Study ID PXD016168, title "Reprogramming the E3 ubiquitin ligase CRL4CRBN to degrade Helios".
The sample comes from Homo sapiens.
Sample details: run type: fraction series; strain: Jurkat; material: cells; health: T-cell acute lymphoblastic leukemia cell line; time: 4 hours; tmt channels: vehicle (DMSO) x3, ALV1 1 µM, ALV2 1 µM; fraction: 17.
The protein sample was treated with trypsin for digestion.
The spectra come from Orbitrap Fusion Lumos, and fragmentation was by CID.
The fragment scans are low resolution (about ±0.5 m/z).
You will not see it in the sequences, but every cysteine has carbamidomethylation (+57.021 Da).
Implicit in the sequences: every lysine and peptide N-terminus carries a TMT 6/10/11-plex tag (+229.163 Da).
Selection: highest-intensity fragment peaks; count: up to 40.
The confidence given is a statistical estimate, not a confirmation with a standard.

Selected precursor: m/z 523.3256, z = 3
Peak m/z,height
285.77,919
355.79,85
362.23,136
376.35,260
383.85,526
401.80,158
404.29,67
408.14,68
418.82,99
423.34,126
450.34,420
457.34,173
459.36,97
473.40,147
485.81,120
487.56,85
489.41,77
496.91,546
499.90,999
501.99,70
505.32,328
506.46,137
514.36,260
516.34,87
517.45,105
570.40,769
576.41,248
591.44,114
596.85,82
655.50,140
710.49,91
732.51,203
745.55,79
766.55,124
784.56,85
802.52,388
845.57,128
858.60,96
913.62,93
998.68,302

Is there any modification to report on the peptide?
No reportable modification.

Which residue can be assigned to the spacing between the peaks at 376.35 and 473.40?
Gap 97.05: proline (P), residue mass 97.05.

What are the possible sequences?
* SIPQFPVPPK (99%)

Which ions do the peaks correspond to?
| m/z | ion |
|---|---|
| 376.35 | y1 |
| 473.40 | y2 |
| 570.40 | y3 |
| 285.77 | y3(2+) |
| 766.55 | y5 |
| 383.85 | y5(2+) |
| 913.62 | y6 |
| 457.34 | y6(2+) |
| 655.50 | b4 |
| 802.52 | b5 |
| 401.80 | b5(2+) |
| 450.34 | b6(2+) |
| 998.68 | b7 |
| 499.90 | b7(2+) |
| 596.85 | b9(2+) |
| 784.56 | b5-18 |
| 517.45 | prec-18(3+) |

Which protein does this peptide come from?
Protein NPAT (NPAT, Q14207), residues 981 to 990.

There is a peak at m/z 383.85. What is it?
What appears at m/z 383.85 is y5(2+), namely the last 5 residues (PVPPK), charge 2+.

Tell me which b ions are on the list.
b4, b5, b6, b7 and b9.

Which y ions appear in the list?
y1, y2, y3, y5 and y6.